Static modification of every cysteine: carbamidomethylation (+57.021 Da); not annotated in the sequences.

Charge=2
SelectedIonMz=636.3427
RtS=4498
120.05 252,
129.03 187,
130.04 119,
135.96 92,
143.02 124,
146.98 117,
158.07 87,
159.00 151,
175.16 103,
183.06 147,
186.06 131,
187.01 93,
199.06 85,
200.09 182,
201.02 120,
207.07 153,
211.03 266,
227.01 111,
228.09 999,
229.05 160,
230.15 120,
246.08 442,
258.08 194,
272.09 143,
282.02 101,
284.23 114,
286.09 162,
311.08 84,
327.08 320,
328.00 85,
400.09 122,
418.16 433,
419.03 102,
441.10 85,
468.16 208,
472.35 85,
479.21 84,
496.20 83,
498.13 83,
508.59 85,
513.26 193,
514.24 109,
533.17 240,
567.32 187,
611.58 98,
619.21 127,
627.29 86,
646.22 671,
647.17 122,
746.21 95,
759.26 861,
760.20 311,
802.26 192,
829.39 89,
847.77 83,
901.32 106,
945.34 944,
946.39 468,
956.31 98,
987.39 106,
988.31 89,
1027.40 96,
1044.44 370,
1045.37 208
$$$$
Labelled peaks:
228.09,b2+
945.34,y8+
759.26,y7+
646.22,y6+
946.39,y8+ isotope
246.08,y2+
418.16,y4+
1044.44,y9+
327.08,b3+
760.20,y7+ isotope
211.03,b2-NH3+
533.17,y5+
1045.37,y9+ isotope
513.26,b4+
200.09,a2+
159.00,immonium W
400.09,y4-H2O+
647.17,y6+ isotope
175.16,y1+
419.03,y4+ isotope
1027.40,y9-NH3+
627.29,p-H2O++
496.20,b4-NH3+
Plausible peptides: {"LNVWILDGDAR": 0.99}
Chemical formula: C57H90N16O17
Mass error: +3.0 ppm
Share of listed intensity explained: 61%
Backbone bonds with an ion: 8 of 10
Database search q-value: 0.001
Protein: Dynein light intermediate chain (A0A913XXY4)
Organism: Exaiptasia diaphana
Neutral mass: 1270.671 Da
Residues whose order the peaks leave open: L1-N2, G8-D9

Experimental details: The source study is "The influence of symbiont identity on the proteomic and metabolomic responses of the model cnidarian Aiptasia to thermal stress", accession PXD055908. The sample is from Exaiptasia diaphana. The sample: material: host tissue fraction (symbionts removed). Cleaved with trypsin. Spectra were acquired by HCD fragmentation; the instrument was Orbitrap Fusion Lumos. Expect fragment mass errors of up to 0.5 m/z.